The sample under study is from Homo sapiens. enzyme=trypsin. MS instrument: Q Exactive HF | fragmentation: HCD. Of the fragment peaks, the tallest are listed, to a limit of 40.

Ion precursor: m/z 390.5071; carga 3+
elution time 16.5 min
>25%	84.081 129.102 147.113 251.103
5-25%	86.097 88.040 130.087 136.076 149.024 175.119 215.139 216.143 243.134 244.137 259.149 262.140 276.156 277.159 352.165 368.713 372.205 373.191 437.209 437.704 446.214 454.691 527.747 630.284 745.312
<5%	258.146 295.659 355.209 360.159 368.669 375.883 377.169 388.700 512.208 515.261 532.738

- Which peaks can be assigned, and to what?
  y(1) (147.113), y(2) (262.140), y(3) (377.169), y(6)++ (388.700), y(7)++ (446.214), y(8)++ (527.747), y(8)+++ (352.165), b(7)++ (454.691), b(8)++ (512.208), y(1)-H2O (129.102), y(1)-NH3 (130.087), y(7)-H2O++ (437.209), y(7)-NH3++ (437.704), a(1) (88.040), a(2) (251.103), internal-DRDK (515.261), Imm-K-NH3 (84.081), Imm-Y (136.076)

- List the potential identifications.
  DYDRDKDDK
Conf.: secure
Close rivals: n/a